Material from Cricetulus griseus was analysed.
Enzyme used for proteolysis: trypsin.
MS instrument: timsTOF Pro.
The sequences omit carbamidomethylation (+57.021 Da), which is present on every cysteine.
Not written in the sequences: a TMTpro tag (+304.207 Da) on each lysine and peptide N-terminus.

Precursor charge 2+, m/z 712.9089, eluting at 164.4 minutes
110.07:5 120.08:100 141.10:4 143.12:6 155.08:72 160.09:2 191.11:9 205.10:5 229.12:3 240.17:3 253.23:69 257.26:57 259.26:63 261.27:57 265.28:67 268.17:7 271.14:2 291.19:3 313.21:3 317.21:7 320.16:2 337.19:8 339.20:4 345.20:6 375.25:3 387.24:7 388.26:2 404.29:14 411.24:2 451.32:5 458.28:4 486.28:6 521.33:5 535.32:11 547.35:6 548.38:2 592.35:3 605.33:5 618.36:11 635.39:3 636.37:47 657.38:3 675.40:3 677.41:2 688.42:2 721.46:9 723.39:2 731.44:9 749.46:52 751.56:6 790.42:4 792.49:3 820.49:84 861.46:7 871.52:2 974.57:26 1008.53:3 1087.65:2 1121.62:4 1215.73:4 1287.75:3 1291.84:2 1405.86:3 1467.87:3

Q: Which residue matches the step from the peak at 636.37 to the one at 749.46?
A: The gap amounts to 113.09; the matching residue is leucine or isoleucine (L/I) at residue mass 113.08.

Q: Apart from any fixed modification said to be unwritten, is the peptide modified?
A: No, there is none to report.

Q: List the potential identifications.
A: {"VMTIAPGLFAT": "confident"}

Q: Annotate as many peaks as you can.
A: [(120.08, "F immonium"), (268.17, "int PGL"), (320.16, "y3-H2O"), (339.20, "int IAPG"), (535.32, "b2"), (605.33, "y6"), (618.36, "b3-H2O"), (636.37, "b3"), (721.46, "a4"), (731.44, "b4-H2O"), (749.46, "b4"), (792.49, "a5"), (820.49, "b5"), (974.57, "b7"), (1087.65, "b8"), (1287.75, "b10-H2O")]

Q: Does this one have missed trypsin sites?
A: None were missed.

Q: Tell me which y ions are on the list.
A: y6.

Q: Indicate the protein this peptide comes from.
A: 3-hydroxyacyl-CoA dehydrogenase type-2 (H671_xg20529, A0A061HXL9), residues 205 to 215; the same sequence is also encoded elsewhere (other genes: 1).